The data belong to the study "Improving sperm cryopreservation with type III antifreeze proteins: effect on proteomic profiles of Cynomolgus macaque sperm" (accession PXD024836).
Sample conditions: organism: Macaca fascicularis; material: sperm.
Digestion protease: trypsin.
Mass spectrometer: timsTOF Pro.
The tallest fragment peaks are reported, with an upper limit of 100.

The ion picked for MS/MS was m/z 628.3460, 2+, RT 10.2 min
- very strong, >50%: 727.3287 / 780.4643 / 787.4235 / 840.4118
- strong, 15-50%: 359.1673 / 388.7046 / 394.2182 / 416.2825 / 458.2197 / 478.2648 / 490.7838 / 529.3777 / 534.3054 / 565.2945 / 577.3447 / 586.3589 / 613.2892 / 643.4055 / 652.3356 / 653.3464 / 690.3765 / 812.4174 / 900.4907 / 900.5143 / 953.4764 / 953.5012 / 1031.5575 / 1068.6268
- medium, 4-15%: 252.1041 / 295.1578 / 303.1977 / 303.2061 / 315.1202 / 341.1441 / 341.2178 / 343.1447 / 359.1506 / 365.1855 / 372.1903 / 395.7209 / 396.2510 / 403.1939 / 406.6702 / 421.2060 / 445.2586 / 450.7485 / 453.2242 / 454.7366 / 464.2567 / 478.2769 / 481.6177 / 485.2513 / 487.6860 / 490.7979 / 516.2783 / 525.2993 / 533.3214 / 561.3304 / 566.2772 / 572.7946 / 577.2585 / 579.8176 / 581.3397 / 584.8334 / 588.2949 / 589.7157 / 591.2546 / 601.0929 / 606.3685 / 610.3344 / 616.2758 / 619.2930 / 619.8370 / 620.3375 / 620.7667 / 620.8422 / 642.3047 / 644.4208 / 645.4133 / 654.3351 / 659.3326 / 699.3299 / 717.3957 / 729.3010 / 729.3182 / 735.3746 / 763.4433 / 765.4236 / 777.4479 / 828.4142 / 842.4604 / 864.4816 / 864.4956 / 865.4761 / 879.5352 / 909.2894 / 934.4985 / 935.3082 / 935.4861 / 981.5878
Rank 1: STSTVHNIIVGK
Confidence: 99%
Also possible: n/a
Molecular formula: C54H94N16O18 | Calculated monoisotopic mass: 1254.6932 Da | Matched intensity: 35% | Bond coverage: 9 of 11
Ions assigned:
ion	m/z
b8	840.4118
y7	780.4643
b7	727.3287
b9	953.5012
y4	416.2825
a8	812.4174
b6	613.2892
y6	643.4055
b5-18	458.2197
y10^2+	534.3054
y5	529.3777
y10-18^2+	525.2993
precursor-17^2+ 2nd isotope	620.8422
precursor-17^2+ isotope	620.3375
y11^2+	584.8334
int. HNII	478.2769
y8	879.5352
precursor-17^2+	619.8370
b4-18	359.1506
int. NII	341.2178
y7-17	763.4433
b9-18	935.4861
y9^2+	490.7979
y3	303.2061
int. VHNI	464.2567